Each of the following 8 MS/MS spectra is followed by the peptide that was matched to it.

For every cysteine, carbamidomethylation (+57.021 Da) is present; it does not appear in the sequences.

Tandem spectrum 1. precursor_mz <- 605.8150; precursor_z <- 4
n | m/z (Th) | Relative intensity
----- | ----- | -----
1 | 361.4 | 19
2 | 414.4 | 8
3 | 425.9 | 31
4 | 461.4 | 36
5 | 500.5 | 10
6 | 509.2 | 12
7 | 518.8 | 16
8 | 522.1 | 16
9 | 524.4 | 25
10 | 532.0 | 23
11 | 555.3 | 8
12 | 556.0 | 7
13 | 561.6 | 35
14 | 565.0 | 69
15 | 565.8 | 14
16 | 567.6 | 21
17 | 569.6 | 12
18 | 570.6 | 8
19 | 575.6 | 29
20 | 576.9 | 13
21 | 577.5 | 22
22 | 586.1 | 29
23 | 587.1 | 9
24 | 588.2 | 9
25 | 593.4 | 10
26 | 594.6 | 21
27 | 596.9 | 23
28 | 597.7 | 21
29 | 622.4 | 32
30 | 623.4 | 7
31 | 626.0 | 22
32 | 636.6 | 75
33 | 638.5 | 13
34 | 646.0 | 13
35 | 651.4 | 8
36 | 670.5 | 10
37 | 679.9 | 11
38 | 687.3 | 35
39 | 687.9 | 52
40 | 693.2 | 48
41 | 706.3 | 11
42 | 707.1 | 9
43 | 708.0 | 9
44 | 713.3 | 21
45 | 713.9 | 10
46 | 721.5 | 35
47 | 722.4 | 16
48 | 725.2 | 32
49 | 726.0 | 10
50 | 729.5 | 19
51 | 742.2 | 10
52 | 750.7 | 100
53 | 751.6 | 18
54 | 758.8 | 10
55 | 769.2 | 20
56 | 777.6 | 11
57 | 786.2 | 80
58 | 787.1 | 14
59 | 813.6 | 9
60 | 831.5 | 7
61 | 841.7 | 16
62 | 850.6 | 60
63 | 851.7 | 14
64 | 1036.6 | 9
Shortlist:
1) HELELVEADLTKPESWEPAVK	almost certain, 99%
Calculated monoisotopic mass: 2419.2271 Da
Precursor error: +1.6 ppm
Intensity explained: 52%
Assigned peaks:
y13^2	750.7
y14^2	786.2
y11^2	636.6
b15^3	565.0
y15^2 or b7	850.6
y12^2	693.2
b8^2	461.4
b6	721.5
b5	622.4
b7^2	425.9
y10^2	586.1
b10^2	575.6
b11^2	626.0
b6^2	361.4
y6	729.5
y9^2	522.1
b6 isotope	722.4
b4	509.2
b9	1036.6
y4	414.4
b5 isotope	623.4

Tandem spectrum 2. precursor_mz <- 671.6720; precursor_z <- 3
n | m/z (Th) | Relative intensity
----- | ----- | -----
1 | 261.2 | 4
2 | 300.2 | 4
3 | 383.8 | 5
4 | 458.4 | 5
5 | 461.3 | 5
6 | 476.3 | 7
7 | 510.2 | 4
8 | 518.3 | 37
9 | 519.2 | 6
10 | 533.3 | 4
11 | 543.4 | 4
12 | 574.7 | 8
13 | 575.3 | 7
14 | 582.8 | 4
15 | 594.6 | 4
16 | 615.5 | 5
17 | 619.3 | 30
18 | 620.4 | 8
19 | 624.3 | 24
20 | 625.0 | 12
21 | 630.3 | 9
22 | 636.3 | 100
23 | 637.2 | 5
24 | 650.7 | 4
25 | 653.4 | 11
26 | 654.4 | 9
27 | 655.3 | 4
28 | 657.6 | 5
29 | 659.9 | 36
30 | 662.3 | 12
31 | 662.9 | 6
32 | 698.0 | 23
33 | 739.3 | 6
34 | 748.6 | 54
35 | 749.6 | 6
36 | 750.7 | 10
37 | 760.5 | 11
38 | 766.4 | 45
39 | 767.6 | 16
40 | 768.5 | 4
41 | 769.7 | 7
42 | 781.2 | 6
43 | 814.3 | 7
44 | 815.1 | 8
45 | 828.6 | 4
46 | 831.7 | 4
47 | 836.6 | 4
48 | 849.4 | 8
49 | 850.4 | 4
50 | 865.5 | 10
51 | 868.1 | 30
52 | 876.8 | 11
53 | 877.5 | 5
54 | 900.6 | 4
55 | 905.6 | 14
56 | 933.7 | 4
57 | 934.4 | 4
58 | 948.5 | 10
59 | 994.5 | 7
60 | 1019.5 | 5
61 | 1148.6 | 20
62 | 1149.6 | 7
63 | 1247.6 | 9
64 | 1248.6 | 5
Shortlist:
1) FLSQPFQVAEVFTGQEGK selected as M+1	highly likely, 90%
Calculated monoisotopic mass: 2011.0051 Da
Intensity explained: 31%
Assigned peaks:
y7	766.4
y5	518.3
y6	619.3
b11^2	624.3
y7 isotope	767.6
y16^2	876.8
y8	865.5
b10^2	574.7
y6 isotope	620.4
y9	994.5
b4	476.3
y5 isotope	519.2
y7^2	383.8
y4	461.3
b2	261.2
y11^2	582.8
y10^2	533.3

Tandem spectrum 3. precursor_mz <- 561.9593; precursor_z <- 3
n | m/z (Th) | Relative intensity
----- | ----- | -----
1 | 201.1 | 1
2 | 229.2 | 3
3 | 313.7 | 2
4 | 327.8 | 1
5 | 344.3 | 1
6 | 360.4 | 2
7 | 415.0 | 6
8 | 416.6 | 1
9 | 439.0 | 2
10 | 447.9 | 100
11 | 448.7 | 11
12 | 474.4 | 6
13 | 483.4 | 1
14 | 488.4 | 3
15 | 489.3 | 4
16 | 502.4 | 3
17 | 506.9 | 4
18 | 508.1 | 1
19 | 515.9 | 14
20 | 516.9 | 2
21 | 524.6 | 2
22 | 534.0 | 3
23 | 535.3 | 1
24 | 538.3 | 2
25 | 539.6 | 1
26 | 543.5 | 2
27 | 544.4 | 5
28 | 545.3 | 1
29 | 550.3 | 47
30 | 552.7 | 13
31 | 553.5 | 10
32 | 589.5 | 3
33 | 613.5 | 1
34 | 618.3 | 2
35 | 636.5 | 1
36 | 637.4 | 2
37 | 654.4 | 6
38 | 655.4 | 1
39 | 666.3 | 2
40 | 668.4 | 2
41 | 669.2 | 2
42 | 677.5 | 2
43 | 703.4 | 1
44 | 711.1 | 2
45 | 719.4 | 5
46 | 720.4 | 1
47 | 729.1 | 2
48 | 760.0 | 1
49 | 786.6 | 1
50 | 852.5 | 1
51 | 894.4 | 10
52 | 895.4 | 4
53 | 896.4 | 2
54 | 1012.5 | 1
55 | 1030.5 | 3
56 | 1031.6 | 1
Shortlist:
1) QAIQNVPTITEQDAR	highly likely, 90%
Calculated monoisotopic mass: 1682.8588 Da
Precursor error: -1.6 ppm
Intensity explained: 19%
Assigned peaks:
y9^2	515.9
b6	654.4
b9-H2O^2	474.4
y6	719.4
y4	489.3
y9-H2O^2	506.9
b10^2	534.0
y9	1030.5
y2-NH3	229.2
b11-H2O^2	589.5
b5-NH3	538.3
b6-NH3	637.4
b6 isotope	655.4
b8	852.5
y6 isotope	720.4
y9 isotope	1031.6

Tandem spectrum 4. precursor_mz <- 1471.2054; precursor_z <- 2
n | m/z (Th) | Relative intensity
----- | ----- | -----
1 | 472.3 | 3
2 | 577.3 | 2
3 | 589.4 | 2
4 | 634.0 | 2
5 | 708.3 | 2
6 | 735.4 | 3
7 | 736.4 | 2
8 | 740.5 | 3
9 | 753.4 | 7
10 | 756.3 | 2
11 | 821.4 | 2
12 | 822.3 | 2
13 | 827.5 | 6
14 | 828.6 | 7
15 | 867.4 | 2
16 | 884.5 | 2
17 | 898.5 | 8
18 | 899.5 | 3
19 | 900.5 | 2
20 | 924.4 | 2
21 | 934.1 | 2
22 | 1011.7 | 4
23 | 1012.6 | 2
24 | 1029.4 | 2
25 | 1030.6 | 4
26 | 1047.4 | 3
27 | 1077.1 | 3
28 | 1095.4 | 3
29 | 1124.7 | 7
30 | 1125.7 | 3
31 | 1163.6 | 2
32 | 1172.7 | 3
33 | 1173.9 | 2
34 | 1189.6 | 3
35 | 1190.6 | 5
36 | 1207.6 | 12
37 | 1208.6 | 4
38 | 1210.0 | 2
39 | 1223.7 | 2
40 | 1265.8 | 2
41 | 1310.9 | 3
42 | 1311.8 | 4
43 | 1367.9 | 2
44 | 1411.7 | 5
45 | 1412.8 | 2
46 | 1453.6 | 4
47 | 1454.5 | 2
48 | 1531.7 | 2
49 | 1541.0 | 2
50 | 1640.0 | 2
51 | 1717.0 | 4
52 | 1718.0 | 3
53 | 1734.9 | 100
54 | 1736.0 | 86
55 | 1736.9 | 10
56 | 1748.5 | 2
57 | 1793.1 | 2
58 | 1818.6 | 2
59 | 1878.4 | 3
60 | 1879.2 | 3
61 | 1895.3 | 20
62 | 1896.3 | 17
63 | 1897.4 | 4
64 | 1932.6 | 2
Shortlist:
1) EGILNDEIYCPPETSVLLASYACQAK	almost certain, 99%
Calculated monoisotopic mass: 2940.3885 Da
Precursor error: +2.6 ppm
Intensity explained: 77%
Assigned peaks:
y16	1734.9
y16 isotope	1736.0
y17	1895.3
y17 isotope	1896.3
b10	1207.6
y8	898.5
b7-H2O	753.4
y10	1124.7
y7	827.5
b10-NH3	1190.6
y13	1411.7
y9	1011.7
b10 isotope	1208.6
y16-H2O	1717.0
b9-NH3	1030.6
y10 isotope	1125.7
b9	1047.4
y8 isotope	899.5
b10-H2O	1189.6
y12	1310.9
y6	740.5
y14	1541.0
b8	884.5
y13 isotope	1412.8
y9 isotope	1012.6
y5	577.3
b8-NH3	867.4
y11	1223.7

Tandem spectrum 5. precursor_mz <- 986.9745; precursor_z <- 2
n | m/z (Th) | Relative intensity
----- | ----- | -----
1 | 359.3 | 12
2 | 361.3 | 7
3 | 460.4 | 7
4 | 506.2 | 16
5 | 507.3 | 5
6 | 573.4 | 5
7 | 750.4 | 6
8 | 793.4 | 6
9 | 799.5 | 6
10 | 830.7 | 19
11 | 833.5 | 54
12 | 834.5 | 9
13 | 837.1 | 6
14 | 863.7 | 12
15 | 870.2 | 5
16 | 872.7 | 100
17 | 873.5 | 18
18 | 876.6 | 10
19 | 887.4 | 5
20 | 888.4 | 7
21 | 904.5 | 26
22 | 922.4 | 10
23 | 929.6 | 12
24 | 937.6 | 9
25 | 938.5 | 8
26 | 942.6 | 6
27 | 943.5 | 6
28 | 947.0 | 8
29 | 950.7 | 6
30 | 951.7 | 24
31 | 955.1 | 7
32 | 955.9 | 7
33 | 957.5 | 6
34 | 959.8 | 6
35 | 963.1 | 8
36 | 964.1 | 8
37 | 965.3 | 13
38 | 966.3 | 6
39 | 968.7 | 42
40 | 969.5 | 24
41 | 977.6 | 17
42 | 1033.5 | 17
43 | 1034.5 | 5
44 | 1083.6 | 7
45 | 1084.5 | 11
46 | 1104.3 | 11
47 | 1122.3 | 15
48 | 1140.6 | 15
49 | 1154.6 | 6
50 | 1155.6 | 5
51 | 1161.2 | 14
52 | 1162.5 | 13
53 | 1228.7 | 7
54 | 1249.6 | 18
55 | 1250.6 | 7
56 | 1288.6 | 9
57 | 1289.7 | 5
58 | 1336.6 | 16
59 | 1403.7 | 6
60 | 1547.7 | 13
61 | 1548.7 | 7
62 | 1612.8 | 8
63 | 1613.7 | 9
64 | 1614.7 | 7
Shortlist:
1) FWTTTSSEEAPYLVWR	almost certain, 99%
Calculated monoisotopic mass: 1971.9367 Da
Precursor error: -1.1 ppm
Intensity explained: 28%
Assigned peaks:
y6	833.5
y7	904.5
y10	1249.6
y8	1033.5
y11	1336.6
b10-H2O	1122.3
b8-H2O	922.4
b14 isotope	1613.7
y6 isotope	834.5
b14	1612.8
y2	361.3
y3	460.4
y10 isotope	1250.6
b7-H2O	793.4
y7-NH3	887.4
y8 isotope	1034.5
y4	573.4

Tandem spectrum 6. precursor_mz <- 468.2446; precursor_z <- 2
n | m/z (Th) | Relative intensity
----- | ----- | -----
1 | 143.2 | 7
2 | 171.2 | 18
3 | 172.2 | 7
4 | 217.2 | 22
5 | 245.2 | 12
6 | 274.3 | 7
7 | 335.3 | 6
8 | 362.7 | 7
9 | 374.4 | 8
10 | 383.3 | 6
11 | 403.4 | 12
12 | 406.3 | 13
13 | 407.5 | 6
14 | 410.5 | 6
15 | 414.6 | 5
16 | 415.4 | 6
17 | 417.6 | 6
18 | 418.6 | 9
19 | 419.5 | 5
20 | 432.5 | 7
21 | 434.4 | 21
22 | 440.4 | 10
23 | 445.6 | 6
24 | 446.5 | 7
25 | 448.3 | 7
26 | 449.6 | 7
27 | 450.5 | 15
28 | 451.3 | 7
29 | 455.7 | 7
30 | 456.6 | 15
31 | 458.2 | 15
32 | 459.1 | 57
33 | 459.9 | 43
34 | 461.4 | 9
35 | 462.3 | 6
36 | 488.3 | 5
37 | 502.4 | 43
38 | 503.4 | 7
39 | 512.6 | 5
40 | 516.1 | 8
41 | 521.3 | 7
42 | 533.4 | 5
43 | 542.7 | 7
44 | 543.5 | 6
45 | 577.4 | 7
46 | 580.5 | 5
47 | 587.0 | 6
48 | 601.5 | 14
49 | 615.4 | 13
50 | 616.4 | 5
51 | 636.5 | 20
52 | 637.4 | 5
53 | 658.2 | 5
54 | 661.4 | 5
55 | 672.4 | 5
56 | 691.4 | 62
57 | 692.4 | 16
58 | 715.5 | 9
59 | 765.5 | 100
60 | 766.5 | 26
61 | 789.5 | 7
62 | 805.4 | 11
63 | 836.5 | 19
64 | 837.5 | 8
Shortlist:
1) VAEDFVQK	almost certain, 99%
Calculated monoisotopic mass: 934.4760 Da
Precursor error: -1.4 ppm
Intensity explained: 35%
Assigned peaks:
y6	765.5
parent-H2O^2	459.1
y6 isotope	766.5
y5	636.5
y7	836.5
b2	171.2
y7 isotope	837.5
y3	374.4
b7	789.5
y4	521.3
a2	143.2
b4	415.4
y5 isotope	637.4
b6	661.4

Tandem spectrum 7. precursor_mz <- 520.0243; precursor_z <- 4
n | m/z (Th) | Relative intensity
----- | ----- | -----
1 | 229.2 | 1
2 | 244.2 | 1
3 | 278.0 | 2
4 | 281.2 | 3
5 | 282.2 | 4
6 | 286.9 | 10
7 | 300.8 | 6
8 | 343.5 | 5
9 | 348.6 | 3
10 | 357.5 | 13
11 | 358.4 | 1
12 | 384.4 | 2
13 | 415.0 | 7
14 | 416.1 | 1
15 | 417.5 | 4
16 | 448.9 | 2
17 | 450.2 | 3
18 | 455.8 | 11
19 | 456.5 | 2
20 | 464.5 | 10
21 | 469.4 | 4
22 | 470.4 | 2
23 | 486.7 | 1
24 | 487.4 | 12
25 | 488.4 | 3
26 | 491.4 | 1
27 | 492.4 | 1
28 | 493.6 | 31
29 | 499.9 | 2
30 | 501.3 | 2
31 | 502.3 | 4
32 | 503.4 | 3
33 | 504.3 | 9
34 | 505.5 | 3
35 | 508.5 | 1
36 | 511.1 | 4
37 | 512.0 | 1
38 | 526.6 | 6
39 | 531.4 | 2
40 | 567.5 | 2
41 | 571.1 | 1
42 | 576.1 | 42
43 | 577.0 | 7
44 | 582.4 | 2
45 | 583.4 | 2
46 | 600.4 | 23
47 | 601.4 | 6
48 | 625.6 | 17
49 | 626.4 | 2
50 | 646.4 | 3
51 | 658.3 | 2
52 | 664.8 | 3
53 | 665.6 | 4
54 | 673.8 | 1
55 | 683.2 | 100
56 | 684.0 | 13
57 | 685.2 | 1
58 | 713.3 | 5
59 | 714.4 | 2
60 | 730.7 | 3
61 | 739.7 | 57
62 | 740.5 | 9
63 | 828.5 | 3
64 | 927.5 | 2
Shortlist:
1) DKNEILDVVNYKDGWLR	almost certain, 99%
Calculated monoisotopic mass: 2076.0640 Da
Precursor error: +2.0 ppm
Intensity explained: 69%
Assigned peaks:
y11^2	683.2
y12^2	739.7
y9^2	576.1
y12^3	493.6
b5	600.4
y10^2	625.6
b6^2	357.5
b4	487.4
b8^2	464.5
b5^2	300.8
b5 isotope	601.4
y8^2	526.6
b6	713.3
b7	828.5
b4 isotope	488.4
y5	646.4
b5-NH3	583.4
b5-H2O	582.4
b6 isotope	714.4

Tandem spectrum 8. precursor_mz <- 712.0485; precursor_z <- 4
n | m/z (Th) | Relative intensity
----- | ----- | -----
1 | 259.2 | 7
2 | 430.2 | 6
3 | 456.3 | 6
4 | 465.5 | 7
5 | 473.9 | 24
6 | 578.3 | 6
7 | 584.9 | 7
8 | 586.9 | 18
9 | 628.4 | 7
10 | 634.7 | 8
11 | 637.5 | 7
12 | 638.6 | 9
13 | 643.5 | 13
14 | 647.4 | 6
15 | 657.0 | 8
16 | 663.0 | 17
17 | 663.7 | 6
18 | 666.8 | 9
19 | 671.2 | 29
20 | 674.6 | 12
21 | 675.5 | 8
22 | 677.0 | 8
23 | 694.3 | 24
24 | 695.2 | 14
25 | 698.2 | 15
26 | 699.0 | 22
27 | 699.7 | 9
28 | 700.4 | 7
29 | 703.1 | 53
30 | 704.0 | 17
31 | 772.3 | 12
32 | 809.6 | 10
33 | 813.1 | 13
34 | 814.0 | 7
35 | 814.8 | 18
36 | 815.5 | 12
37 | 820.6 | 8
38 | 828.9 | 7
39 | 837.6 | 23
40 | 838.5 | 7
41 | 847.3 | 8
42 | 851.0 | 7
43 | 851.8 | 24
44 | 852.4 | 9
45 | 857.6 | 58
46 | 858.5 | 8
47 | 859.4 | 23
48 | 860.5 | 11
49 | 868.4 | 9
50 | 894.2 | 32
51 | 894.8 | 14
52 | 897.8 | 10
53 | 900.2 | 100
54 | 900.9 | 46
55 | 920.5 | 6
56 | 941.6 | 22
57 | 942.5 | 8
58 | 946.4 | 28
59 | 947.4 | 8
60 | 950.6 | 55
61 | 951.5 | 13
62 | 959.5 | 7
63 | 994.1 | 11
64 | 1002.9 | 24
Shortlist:
1) GRENESGESPEPTQEGNEDRNEQQE	highly likely, 90%
Calculated monoisotopic mass: 2844.1666 Da
Precursor error: -0.6 ppm
Intensity explained: 40%
Assigned peaks:
b17^2 or b24^3	900.2
b23^3	857.6
y16^2	950.6
b9	946.4
b9^2	473.9
y14^2	837.6
b8	859.4
b15^2 or b22^3	814.8
b11^2	586.9
y11^2	674.6
b8 isotope	860.5
y17^2	994.1
b13-H2O^2	677.0
b9 isotope	947.4
y2-NH3	259.2
b8^2	430.2
y5	647.4

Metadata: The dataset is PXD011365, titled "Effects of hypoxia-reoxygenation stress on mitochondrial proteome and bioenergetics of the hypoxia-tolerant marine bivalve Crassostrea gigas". The sample comes from Magallana gigas. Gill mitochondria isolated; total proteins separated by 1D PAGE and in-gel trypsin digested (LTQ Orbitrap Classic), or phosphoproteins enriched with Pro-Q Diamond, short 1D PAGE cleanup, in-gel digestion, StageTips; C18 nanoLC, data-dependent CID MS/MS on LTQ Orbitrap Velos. Enzyme: trypsin. MS2 resolution: low (0.5 m/z tolerance).